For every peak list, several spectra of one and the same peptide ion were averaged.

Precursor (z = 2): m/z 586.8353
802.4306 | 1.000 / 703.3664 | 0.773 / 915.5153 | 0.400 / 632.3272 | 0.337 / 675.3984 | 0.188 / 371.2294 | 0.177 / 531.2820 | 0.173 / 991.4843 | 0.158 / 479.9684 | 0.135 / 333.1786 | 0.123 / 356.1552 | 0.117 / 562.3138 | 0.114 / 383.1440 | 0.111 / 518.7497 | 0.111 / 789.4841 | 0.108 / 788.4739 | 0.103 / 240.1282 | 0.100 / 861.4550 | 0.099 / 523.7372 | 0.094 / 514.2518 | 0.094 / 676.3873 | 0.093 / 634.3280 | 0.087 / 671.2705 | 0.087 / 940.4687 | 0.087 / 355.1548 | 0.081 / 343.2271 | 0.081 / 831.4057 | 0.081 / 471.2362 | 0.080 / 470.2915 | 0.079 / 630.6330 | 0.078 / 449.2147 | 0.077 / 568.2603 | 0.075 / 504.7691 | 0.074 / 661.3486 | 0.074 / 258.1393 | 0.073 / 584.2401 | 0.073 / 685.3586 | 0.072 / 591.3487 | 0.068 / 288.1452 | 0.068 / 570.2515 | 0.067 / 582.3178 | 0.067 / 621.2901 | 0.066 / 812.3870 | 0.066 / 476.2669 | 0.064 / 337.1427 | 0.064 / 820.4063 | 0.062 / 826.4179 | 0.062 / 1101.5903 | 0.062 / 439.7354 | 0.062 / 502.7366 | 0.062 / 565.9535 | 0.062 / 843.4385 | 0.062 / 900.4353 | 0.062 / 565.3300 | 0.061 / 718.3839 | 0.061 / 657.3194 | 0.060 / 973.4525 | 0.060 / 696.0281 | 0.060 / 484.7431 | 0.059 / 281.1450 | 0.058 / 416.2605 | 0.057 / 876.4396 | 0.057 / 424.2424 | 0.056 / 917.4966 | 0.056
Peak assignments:
416.2605  y4+
531.2820  y5+
632.3272  y6+
703.3664  y7+
802.4306  y8+
915.5153  y9+
258.1393  b3+
371.2294  b4+
470.2915  b5+
514.2518  y5-NH3+
685.3586  y7-H2O+
240.1282  b3-H2O+
343.2271  a4+
Call: ASVLVATDVAAR
Certainty: 99%
Monoisotopic mass: 1171.6561 Da

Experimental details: Source species: Zea mays. Fragmented by CID.